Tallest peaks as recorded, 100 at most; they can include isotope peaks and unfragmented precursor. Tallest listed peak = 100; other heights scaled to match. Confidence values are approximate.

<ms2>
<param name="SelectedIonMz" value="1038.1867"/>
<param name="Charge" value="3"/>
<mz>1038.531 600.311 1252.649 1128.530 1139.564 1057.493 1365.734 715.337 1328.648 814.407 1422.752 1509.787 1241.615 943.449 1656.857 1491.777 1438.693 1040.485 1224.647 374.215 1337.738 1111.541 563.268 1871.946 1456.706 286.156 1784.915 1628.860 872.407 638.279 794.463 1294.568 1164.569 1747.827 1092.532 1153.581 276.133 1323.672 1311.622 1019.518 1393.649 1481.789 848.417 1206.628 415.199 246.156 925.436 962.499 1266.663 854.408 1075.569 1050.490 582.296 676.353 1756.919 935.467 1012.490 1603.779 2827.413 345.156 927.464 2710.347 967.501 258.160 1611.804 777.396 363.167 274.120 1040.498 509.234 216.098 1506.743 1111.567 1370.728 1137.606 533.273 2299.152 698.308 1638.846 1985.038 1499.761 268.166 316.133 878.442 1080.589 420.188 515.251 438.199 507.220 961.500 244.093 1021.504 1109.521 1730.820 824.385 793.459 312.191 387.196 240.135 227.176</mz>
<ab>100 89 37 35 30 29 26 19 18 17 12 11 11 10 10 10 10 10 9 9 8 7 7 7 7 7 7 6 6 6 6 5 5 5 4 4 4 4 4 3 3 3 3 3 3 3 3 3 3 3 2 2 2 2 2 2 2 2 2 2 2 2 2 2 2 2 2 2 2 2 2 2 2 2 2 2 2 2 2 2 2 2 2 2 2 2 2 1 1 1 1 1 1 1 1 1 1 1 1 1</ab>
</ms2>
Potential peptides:
#1 VWEWDRPAVIIGSFQSLANEVDPEGAAR (prob. 99%)
PTMs: none
Elemental formula: C140H210N38O43
Mass error: -1.0 ppm
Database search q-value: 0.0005
From protein: Octanoyltransferase LipM (lipM, A0ABY3YV98)
Residues: 140-167
Stretches of unproven order: V1-W2, W4-R6, P7-A8, P23-E24, G25-A26, A27-R28
Peaks accounted for: 216.098 int(QS), 227.176 int(II), 244.093 int(NE), 246.156 y2, 258.160 a2, 268.166 int(PAV), 276.133 int(FQ), 286.156 b2, 316.133 int(WE), 345.156 int(SFQ-H2O), 363.167 int(SFQ), 374.215 y4, 415.199 b3, 420.188 int(GSFQ), 582.296 y6-H2O, 600.311 y6, 698.308 y7-NH3, 715.337 y7, 814.407 y8, 872.407 b6, 925.436 y9-H2O, 927.464 b16-H2O^2+, 943.449 y9, 1040.498 b8, 1057.493 y10, 1111.567 a9, 1128.530 y11, 1139.564 b9, 1224.647 a10, 1241.615 y12, 1252.649 b10, 1311.622 y13-NH3, 1328.648 y13, 1337.738 a11, 1365.734 b11, 1422.752 b12, 1438.693 y14-H2O, 1456.706 y14, 1481.789 a13, 1491.777 b13-H2O, 1509.787 b13, 1603.779 y15, 1628.860 a14, 1638.846 b14-H2O, 1656.857 b14, 1747.827 y17, 1756.919 a15, 1784.915 b15, 1871.946 b16, 1985.038 b17, 2299.152 b20, 2827.413 y26

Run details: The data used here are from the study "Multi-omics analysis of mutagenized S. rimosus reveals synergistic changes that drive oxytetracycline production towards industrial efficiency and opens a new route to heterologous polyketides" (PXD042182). The sample derives from Streptomyces rimosus subsp. rimosus. Experimental condition: material: cells. Protease for the digest: trypsin. Note that the instrument was Q Exactive HF. The peak lists were processed by MaxQuant, which moves fragments of known charge to their 1+ m/z.